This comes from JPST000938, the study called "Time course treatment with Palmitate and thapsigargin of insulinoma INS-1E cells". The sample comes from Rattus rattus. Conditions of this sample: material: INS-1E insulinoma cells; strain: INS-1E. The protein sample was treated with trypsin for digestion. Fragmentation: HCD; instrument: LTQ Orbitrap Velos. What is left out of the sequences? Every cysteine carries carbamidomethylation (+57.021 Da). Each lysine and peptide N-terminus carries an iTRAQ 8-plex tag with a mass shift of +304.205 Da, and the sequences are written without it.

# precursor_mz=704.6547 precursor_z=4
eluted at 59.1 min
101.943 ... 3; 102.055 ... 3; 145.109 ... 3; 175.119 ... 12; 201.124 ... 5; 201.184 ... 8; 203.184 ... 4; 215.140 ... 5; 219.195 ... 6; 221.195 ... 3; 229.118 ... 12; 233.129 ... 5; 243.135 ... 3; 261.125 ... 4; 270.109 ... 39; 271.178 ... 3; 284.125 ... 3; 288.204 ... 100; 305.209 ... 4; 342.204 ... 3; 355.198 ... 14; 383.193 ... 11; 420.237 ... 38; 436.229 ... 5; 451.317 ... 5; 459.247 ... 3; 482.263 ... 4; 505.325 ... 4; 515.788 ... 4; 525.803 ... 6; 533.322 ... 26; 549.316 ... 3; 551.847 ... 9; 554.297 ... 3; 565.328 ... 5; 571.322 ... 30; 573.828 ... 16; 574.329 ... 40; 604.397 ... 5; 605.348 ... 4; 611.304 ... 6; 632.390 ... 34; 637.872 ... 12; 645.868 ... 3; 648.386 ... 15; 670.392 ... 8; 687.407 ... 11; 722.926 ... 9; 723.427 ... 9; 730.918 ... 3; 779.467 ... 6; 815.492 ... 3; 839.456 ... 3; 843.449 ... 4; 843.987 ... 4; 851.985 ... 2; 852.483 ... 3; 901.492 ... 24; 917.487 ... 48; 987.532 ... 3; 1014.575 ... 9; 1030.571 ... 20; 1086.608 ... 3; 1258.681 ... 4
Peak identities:
mz,ion
102.055,E immonium
175.119,y1
201.124,int DI-CO
215.140,int EI-CO
229.118,int DI
243.135,int EI
271.178,y2-NH3
284.125,int PAD
288.204,y2
305.209,intact tag
342.204,int IVE
383.193,int VPAD
420.237,b1
505.325,a2
533.322,b2
551.847,y7^2
554.297,y5-NH3
571.322,y5
604.397,a3
605.348,int GDK
632.390,b3
637.872,y9^2
670.392,y6
687.407,y10^2
722.926,y11^2
723.427,y11^2 13C
779.467,y12^2
843.987,y13^2
917.487,b6
1030.571,b7
1258.681,b9
Sequence: DIVP[+15.9949]GDIVEIAVGDKVPADIR [favoured]
Measured neutral mass: 2814.590 Da